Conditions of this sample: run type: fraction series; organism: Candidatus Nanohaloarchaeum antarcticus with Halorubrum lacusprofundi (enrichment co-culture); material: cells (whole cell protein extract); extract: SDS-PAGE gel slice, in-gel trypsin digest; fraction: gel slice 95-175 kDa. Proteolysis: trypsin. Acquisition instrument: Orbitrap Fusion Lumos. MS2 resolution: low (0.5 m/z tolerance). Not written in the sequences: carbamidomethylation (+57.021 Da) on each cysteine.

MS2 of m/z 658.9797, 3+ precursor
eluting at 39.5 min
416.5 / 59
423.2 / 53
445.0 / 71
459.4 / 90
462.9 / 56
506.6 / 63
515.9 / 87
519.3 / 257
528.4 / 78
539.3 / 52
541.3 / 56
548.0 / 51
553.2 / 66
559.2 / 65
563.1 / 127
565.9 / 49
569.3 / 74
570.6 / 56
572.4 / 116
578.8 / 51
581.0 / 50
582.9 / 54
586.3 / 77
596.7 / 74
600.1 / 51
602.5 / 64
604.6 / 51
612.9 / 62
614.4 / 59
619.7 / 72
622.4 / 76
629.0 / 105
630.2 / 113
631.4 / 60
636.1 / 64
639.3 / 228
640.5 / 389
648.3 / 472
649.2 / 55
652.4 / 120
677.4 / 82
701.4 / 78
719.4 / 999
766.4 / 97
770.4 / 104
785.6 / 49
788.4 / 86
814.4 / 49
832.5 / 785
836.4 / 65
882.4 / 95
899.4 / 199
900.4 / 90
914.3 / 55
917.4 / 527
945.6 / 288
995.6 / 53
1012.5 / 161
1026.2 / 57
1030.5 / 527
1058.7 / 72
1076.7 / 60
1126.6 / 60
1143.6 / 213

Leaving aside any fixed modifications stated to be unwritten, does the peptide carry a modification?
None.

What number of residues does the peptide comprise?
The peptide is 17 residues long.

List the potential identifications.
1. EPNMNAMEILLAESQER (0.99)

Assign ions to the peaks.
459.4 is b(8) 2+ | 515.9 is b(9) 2+ | 519.3 is y(4) | 572.4 is b(10) 2+ | 586.3 is b(5) | 629.0 is b(11) 2+ | 630.2 is y(5)-H2O | 639.3 is b(6)-H2O | 648.3 is y(5) | 649.2 is y(5) isotope | 701.4 is y(6)-H2O | 719.4 is y(6) | 770.4 is b(7)-H2O | 788.4 is b(7) | 832.5 is y(7) | 836.4 is b(15) 2+ | 899.4 is b(8)-H2O | 900.4 is b(8)-H2O isotope | 917.4 is b(8) | 945.6 is y(8) | 1012.5 is b(9)-H2O | 1030.5 is b(9) | 1058.7 is y(9) | 1126.6 is b(10)-NH3 | 1143.6 is b(10)

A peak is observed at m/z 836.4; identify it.
Peak m/z 836.4 -> b(15) 2+: the first 15 residues (EPNMNAMEILLAESQ), charge 2+.